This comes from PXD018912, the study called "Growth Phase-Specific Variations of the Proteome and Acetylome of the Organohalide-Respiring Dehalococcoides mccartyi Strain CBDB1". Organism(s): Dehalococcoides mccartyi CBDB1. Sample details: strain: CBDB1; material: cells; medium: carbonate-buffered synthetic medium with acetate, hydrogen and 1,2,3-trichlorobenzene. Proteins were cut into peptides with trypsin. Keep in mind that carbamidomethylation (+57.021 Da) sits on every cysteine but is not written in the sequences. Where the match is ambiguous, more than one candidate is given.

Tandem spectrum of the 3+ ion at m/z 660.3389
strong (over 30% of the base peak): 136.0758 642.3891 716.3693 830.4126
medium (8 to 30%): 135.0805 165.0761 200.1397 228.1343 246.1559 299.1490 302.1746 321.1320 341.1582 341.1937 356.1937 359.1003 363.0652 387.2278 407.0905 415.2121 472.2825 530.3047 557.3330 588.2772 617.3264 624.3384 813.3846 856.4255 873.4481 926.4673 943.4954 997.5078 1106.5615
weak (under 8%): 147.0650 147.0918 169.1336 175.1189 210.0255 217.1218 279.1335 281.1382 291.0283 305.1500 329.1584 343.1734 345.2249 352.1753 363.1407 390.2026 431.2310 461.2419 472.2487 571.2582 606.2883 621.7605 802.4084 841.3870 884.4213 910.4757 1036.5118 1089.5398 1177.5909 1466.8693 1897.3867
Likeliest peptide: NLQSYPVAYLNGENAVAR
Chance of being right: 99%
Formula: C87H135N25O28; Monoisotopic mass: 1977.9908 Da; Mass error: +2.0 ppm; Share of listed intensity explained: 44%; Bond coverage: 12 of 17; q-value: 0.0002; Taxon: Dehalococcoides mccartyi; Observed mass: 1977.995 Da; Residues the ladder does not order: N1-L2, S4-Y5, P6-V7, G12-E13, N14-A15
Interpreted peaks: 175.12 y1; 246.16 y2; 345.22 y3; 530.30 y5; 716.37 y7; 830.41 y8; 943.50 y9; 472.25 y9 2+; 1106.56 y10; 1177.59 y11; 228.13 b2; 356.19 b3; 606.29 b5; 802.41 b7; 873.45 b8; 1036.51 b9; 813.38 y8-NH3; 926.47 y9-NH3; 1089.54 y10-NH3; 588.28 b5-H2O; 856.43 b8-NH3; 200.14 a2; 431.23 internal-YPVA; 136.08 imm. Y